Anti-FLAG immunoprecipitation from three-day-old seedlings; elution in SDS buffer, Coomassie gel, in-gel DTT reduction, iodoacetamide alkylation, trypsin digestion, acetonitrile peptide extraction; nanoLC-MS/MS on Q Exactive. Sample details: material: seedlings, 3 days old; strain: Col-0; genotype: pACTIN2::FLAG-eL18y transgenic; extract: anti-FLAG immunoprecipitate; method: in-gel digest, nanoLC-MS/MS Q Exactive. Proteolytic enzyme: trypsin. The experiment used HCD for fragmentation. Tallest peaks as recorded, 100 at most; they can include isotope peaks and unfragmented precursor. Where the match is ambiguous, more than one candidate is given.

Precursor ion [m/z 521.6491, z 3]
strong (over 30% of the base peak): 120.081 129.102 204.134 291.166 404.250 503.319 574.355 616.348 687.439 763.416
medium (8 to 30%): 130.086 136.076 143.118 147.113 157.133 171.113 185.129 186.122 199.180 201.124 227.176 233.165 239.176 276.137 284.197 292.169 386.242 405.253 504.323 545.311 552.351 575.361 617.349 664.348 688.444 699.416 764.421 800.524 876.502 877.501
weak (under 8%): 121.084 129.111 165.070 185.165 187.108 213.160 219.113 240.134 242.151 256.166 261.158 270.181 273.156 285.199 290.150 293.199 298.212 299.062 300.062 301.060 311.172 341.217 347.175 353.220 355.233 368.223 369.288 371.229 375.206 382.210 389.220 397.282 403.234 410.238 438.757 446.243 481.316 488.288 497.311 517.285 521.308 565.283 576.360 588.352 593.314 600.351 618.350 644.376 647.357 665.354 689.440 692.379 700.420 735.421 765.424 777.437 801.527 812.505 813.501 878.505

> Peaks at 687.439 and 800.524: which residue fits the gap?
Gap 113.085: leucine or isoleucine (L/I), residue mass 113.084.

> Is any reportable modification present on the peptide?
Yes, it carries oxidation on M1.

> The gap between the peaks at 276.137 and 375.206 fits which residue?
The residue matching the gap of 99.069 is valine (V), residue mass 99.068.

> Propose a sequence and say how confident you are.
1) M(+15.99)KVVAAFLLAVLSGK: 0.99

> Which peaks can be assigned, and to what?
147.113 y1 +K, 204.134 y2 +G, 291.166 y3 +S, 404.250 y4 +L, 503.319 y5 +V, 574.355 y6 +A, 687.439 y7 +L, 800.524 y8 +L, 276.137 b2 +M(+15.99)K, 375.206 b3 +V, 545.311 b5 +VA, 273.156 b5^2, 616.348 b6 +A, 763.416 b7 +F, 382.210 b7^2, 876.502 b8 +L, 438.757 b8^2, 129.102 y1-18, 130.086 y1-17, 186.122 y2-18, 187.108 y2-17, 386.242 y4-18, 481.316 b5-64, 552.351 b6-64, 699.416 b7-64, 812.505 b8-64, 588.352 a6, 735.421 a7, 143.118 internal VA-28, 157.133 internal LA-28, 171.113 internal VA, 185.129 internal LA, 185.165 internal VL-28, 199.180 internal LL-28, 201.124 internal LS, 213.160 internal VL, 219.113 internal AF, 227.176 internal LL, 233.165 internal FL-28, 242.151 internal VAA, 261.158 internal FL, 270.181 internal VVA, 284.197 internal LAV, 290.150 internal AAF, 298.212 internal LLA, 341.217 internal VVAA, 371.229 internal AVLS, 389.220 internal VAAF, 397.282 internal LLAV, 403.234 internal AAFL, 120.081 Imm-F, 121.084 Imm-F M+1, 285.199 internal LAV M+1, 292.169 y3 M+1, 405.253 y4 M+1, 504.323 y5 M+1, 575.361 y6 M+1, 576.360 y6 M+2, 617.349 b6 M+1, 618.350 b6 M+2, 688.444 y7 M+1, 700.420 b7-64 M+1, 764.421 b7 M+1, 765.424 b7 M+2, 801.527 y8 M+1, 813.501 b8-64 M+1, 877.501 b8 M+1, 878.505 b8 M+2

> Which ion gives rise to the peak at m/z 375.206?
Peak m/z 375.206 -> b3: the first 3 residues (MKV), charge 1+.

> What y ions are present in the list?
y1, y2, y3, y4, y5, y6, y7 and y8.